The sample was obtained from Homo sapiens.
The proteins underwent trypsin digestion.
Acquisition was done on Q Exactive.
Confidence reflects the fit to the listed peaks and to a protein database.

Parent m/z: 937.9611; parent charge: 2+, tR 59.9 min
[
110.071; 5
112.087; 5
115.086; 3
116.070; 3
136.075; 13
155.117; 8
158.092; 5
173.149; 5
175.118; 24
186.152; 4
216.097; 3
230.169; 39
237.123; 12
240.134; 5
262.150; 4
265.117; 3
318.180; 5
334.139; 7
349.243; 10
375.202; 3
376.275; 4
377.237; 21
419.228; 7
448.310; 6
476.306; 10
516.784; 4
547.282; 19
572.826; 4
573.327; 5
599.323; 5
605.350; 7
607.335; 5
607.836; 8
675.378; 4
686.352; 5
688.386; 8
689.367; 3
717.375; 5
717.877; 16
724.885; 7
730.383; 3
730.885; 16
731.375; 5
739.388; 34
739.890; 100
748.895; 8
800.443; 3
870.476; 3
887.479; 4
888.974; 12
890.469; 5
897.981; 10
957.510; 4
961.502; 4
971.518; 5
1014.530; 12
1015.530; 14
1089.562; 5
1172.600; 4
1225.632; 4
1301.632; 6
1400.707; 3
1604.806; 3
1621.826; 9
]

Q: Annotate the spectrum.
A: {"y1": 175.12, "y6": 675.38, "y8": 890.47, "y9": 961.50, "y10": 1089.56, "b1": 377.24, "b2": 476.31, "b3": 605.35, "y1-NH3": 158.09, "y11-H3PO4": 1172.60, "y12-H3PO4": 1301.63, "y13-H3PO4": 1400.71, "b4-H3PO4": 688.39, "b6-H3PO4": 887.48, "a1": 349.24, "a2": 448.31, "p-H3PO4 2+": 888.97, "imm(R-NH3)": 112.09, "intact tag": 230.17}

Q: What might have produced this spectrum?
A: [TMT6plex]-FVET[Phospho]QASQGTLQTR, confident, 99%